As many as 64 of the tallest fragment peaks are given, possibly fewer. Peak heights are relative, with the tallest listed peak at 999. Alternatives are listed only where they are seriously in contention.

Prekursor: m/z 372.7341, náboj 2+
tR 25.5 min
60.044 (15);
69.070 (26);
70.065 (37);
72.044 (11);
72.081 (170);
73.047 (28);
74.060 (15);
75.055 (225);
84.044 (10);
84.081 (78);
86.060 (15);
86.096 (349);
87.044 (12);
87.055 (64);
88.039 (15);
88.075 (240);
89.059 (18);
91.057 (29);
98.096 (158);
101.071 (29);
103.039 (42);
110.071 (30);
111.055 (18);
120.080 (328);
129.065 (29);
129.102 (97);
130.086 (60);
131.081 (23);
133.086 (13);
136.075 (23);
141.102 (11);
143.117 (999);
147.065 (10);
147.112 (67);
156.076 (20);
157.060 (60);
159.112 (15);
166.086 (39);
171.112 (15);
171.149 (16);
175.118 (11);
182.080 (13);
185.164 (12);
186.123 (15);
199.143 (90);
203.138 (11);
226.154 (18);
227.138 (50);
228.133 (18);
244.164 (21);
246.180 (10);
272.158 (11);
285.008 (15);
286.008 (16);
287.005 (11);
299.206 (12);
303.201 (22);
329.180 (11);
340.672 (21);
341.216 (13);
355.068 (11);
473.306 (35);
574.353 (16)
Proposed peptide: (cam)-ITGLGVK [moderate, 75%]
What each peak is:
ion	m/z
a1	143.12
immonium L/I	86.10
immonium V	72.08
y1-H2O	129.10
immonium K-NH3	84.08
y1	147.11
y1-NH3	130.09
y5	473.31
y3	303.20
a2	244.16
int. GLG	228.13
y6	574.35
b1	171.11
immonium T	74.06
b3	329.18
b2	272.16
y2	246.18

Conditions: Runs compare knockout and wild-type samples across two acquisition batches. The later batch pairs liver and lung samples from individual knockout and wild-type animals; the earlier batch splits samples into H and L groups. Proteolysis: trypsin. Ion dissociation was performed by HCD.